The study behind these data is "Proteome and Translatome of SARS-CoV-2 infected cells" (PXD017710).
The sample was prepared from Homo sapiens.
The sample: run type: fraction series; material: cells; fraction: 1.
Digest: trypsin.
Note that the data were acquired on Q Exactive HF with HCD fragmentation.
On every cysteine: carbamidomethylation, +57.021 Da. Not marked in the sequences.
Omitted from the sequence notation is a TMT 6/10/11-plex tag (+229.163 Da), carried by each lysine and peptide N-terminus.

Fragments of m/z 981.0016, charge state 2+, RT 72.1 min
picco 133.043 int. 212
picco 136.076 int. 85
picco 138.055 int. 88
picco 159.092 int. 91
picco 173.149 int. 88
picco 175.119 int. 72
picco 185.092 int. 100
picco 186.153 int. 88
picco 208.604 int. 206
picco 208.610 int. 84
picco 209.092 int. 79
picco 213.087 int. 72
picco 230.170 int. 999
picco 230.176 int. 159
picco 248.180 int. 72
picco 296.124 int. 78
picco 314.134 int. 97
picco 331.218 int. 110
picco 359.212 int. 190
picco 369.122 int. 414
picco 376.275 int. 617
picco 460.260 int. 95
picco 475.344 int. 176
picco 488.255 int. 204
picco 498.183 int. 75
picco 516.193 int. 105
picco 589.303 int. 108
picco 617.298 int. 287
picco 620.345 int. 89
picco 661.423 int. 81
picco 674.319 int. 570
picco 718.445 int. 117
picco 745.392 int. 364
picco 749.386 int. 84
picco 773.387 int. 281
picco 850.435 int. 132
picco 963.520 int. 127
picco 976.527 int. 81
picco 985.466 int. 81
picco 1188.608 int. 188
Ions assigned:
159.092 imm W
185.092 internal-PD-CO
213.087 internal-PD
230.170 whole tag
331.218 a1
359.212 b1
376.275 y1
460.260 a2
475.344 y2
488.255 b2
589.303 a3
617.298 b3
661.423 y3
674.319 b4
718.445 y4
745.392 a5
773.387 b5
976.527 y6
985.466 b7
1188.608 y8
Top candidate: EEEGVPDEEGWVK, 99%
Calculated monoisotopic mass: 1959.9831 Da | Measured neutral mass: 1959.989 Da